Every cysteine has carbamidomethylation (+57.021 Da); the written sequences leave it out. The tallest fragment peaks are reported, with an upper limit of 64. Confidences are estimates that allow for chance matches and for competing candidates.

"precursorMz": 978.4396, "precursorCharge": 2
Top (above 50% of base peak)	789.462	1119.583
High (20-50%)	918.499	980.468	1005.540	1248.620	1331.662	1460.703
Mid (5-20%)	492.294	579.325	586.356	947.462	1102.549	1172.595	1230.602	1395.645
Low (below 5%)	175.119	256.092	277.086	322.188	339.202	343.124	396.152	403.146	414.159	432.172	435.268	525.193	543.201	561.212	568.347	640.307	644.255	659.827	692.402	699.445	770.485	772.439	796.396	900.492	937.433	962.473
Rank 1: SADSAEM(ox)ENSEPLSGLFR
ID confidence: confident, 99%
Formula: C80H126N22O33S; Calculated monoisotopic mass: 1954.8578 Da; Error: +3.5 ppm; Matched intensity: 85%; Stretches of unproven order: S1-A5
What each peak is: y1 = 175.119; b3-H2O = 256.092; internal EM(ox) = 277.086; y2 = 322.188; b4-H2O = 343.124; internal DSAE = 403.146; b5-H2O = 414.159; b5 = 432.172; y3 = 435.268; y4 = 492.294; b6-H2O = 543.201; b6 = 561.212; y5 = 579.325; b7-CH4SO = 644.255; y6 = 692.402; y7-NH3 = 772.439; y7 = 789.462; y8-H2O = 900.492; y8 = 918.499; y9 = 1005.540; y10-NH3 = 1102.549; y10 = 1119.583; y11-H2O = 1230.602; y11 = 1248.620; y12-CH4SO = 1331.662; y12 = 1395.645; y13-CH4SO = 1460.703

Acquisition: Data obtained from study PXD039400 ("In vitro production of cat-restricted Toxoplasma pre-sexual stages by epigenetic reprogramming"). Species listed for the study: Homo sapiens and Toxoplasma gondii RH. Conditions of this sample: strain: RH AP2XII-1 mAID / AP2XI-2 mAID; material: infected human foreskin fibroblast cells; genotype: AP2XII-1 and AP2XI-2 conditional double knockdown (auxin-inducible degron); treatment: indole-3-acetic acid (AP2 depletion); time: 48 h; medium: DMEM with 10% fetal bovine serum. For digestion, trypsin was used. Which instrument? Q Exactive HF.